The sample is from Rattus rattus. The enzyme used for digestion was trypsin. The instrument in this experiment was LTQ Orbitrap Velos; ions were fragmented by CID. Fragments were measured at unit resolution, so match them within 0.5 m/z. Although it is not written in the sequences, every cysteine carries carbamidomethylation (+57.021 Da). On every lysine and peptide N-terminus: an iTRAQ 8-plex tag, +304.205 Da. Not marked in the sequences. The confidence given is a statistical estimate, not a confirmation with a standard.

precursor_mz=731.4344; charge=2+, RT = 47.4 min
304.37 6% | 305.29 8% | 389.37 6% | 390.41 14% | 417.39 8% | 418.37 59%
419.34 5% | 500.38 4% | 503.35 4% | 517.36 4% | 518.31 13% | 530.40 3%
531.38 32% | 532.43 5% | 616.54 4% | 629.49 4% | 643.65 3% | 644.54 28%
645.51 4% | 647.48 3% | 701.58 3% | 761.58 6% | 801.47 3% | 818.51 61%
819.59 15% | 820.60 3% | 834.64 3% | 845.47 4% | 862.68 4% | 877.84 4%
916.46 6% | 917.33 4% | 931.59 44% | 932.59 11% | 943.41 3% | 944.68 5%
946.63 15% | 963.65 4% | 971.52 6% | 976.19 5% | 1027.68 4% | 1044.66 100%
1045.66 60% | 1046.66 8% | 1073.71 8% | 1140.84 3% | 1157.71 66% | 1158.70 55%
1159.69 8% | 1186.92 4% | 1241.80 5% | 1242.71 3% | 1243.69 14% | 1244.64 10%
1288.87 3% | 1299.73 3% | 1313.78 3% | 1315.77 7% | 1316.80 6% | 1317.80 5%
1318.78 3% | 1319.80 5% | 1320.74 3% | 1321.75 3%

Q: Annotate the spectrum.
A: 389.37 y(3) +LTR | 518.31 y(4) +E | 647.48 y(5) +E | 761.58 y(6) +N | 818.51 y(7) +G | 931.59 y(8) +I | 1044.66 y(9) +L | 418.37 b(1) +I | 531.38 b(2) +L | 644.54 b(3) +I | 701.58 b(4) +G | 944.68 b(6) +NE | 1073.71 b(7) +E | 1186.92 b(8) +L | 500.38 y(4)-H2O | 629.49 y(5)-H2O | 801.47 y(7)-NH3 | 1027.68 y(9)-NH3 | 390.41 a(1) | 616.54 a(3) | 419.34 b(1)+i | 532.43 b(2)+i | 645.51 b(3)+i | 819.59 y(7)+i | 932.59 y(8)+i | 1045.66 y(9)+i

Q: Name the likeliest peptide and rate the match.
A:
1) ILIGNEELTR - 99%

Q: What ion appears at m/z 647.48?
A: The peak at m/z 647.48 is assigned to y(5), which represents the last 5 residues (EELTR), charge 1+.

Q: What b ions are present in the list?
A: b1, b2, b3, b4, b6, b7 and b8.

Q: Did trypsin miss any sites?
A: No, none.